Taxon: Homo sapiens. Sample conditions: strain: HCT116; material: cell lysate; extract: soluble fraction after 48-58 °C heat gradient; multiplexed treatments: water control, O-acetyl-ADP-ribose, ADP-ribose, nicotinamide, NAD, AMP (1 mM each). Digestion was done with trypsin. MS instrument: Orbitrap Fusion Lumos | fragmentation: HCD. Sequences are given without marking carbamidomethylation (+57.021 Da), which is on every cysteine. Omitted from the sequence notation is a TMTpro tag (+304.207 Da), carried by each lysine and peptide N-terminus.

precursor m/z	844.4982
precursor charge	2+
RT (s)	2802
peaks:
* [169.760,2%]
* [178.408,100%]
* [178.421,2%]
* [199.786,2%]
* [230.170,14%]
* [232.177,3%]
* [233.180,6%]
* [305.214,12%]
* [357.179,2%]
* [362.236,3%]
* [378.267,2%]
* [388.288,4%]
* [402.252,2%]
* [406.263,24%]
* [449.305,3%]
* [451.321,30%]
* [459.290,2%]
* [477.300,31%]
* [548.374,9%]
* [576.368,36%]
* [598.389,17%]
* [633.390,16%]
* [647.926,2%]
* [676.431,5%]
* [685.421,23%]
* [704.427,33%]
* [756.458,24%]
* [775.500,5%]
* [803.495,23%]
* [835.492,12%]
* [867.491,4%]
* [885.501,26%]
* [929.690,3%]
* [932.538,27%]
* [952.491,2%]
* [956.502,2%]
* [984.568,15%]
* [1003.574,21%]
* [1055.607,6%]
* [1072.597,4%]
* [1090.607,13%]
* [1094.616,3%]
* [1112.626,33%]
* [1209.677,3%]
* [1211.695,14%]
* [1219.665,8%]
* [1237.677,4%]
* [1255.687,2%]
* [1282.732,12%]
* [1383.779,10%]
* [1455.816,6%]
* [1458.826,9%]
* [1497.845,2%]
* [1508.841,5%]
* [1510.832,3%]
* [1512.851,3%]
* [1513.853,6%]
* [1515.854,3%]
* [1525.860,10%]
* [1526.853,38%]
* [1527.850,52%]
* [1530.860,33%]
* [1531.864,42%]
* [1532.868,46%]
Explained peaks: 305.214 [cleaved tag] | 357.179 [internal GAVE] | 378.267 [a1] | 406.263 [b1] | 449.305 [a2] | 451.321 [y1] | 459.290 [b2-H2O] | 477.300 [b2] | 548.374 [a3] | 576.368 [b3] | 598.389 [y2] | 633.390 [b4] | 676.431 [a5] | 685.421 [y3] | 704.427 [b5] | 756.458 [y4] | 775.500 [a6] | 803.495 [b6] | 835.492 [prec-H2O²⁺] | 867.491 [y5-H2O] | 885.501 [y5] | 932.538 [b7] | 984.568 [y6] | 1003.574 [b8] | 1055.607 [y7] | 1072.597 [b9-H2O] | 1090.607 [b9] | 1094.616 [y8-H2O] | 1112.626 [y8] | 1209.677 [a10] | 1211.695 [y9] | 1219.665 [b10-H2O] | 1237.677 [b10] | 1282.732 [y10]
Rank 1: TAVGAVEASFK (0.99)
Formula: C64[13C]14H128N14[15N]4O22; Calculated monoisotopic mass: 1686.9802 Da; Precursor mass error: +1.0 ppm; Explained intensity: 55%; Cleavages seen: 10 of 10; Protein: Pyruvate kinase PKM (PKM, P14618); Species: Homo sapiens; Neutral mass: 1686.982 Da; Specificity: one end was not made by the enzyme